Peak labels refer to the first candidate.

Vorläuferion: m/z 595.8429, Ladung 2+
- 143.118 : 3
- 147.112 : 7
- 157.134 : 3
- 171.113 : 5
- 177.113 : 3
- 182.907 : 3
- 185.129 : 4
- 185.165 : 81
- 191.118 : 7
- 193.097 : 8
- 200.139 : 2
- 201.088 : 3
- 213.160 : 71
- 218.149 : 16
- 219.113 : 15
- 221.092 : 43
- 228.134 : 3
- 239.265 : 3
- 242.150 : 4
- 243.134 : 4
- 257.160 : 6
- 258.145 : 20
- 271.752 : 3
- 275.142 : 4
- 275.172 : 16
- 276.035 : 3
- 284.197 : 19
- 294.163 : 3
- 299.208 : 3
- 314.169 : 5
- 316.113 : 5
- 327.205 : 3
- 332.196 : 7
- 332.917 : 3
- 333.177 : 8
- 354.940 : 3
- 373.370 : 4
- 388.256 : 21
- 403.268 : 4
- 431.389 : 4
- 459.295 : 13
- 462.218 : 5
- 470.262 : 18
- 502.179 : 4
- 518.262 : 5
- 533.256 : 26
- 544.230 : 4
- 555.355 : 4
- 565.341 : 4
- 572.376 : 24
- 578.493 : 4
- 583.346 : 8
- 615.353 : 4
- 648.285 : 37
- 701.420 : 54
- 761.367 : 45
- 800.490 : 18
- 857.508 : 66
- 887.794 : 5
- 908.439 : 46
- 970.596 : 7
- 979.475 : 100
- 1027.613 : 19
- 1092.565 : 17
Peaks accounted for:
y1 147.112
y2 275.172
y3 388.256
y4 459.295
y5 572.376
y6 701.420
y7 800.490
y8 857.508
y9 970.596
y10 1027.613
b2 221.092
y2-H2O 257.160
y2-NH3 258.145
y5-NH3 555.355
a2 193.097
int GLG 228.134
int ELA 314.169
int GLGV 327.205
ID: YGLGVELALQK (confidence 0.99)
Modifications: none
Chemical formula: C55H91N13O16
Calculated mass: 1189.6707 Da
Precursor mass error: +0.5 ppm
Source protein: Uncharacterized protein (Bd0674, Q6MQ13)
Residues: 119-129
Precursor neutral mass: 1189.671 Da
Stretches of unproven order: none
Likely also present: VLAFLDAEDAK [z=2] - b2 213.160, y2 218.149, b3 284.197, y3 333.177, y4 462.218, y5 533.256, y6 648.285, y7 761.367, y8 908.439, y9 979.475, y10 1092.565

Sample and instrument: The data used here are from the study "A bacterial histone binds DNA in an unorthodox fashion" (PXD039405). Sample details: organism: Bdellovibrio bacteriovorus; material: cells; extract: whole cell extract; method: Q Exactive, HCD, 120 min gradient. Cleaved with trypsin. Spectra were acquired by HCD fragmentation.